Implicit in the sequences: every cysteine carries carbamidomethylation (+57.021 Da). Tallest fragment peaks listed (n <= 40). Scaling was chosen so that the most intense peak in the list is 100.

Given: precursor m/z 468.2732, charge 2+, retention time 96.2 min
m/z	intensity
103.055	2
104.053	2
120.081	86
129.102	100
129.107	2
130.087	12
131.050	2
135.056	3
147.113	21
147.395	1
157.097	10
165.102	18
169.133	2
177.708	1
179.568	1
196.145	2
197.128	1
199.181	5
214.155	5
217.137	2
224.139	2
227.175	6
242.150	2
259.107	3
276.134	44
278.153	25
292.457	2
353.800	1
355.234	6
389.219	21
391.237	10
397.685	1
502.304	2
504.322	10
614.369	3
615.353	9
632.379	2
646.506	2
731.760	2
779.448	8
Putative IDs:
* GVFQILMK, very high, 99%
Modified residues: none
Share of listed intensity explained: 88%
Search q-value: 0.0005
Protein match: Normal mucosa of esophagus-specific gene 1 protein (Nmes1, Q810Q5)
Location: 2-9
Organism: Mus musculus
Measured neutral mass: 934.532 Da
Residues whose order the peaks leave open: G1-V2
Fragment annotation: 104.053 immonium M | 120.081 immonium F | 129.102 a2+ | 130.087 y1-NH3+ | 147.113 y1+ | 157.097 b2+ | 199.181 int IL-CO | 214.155 int QI-CO | 227.175 int IL | 242.150 int QI | 276.134 int FQ | 278.153 y2+ | 355.234 int QIL | 389.219 int FQI | 391.237 y3+ | 502.304 int FQIL | 504.322 y4+ | 615.353 y5-NH3+ | 632.379 y5+ | 779.448 y6+

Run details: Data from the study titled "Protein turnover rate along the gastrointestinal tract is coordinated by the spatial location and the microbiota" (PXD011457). Sample: Mus musculus. Conditions of this sample: fraction: SAX fraction pH 11. The proteins underwent trypsin digestion. Precursor fragmentation: HCD.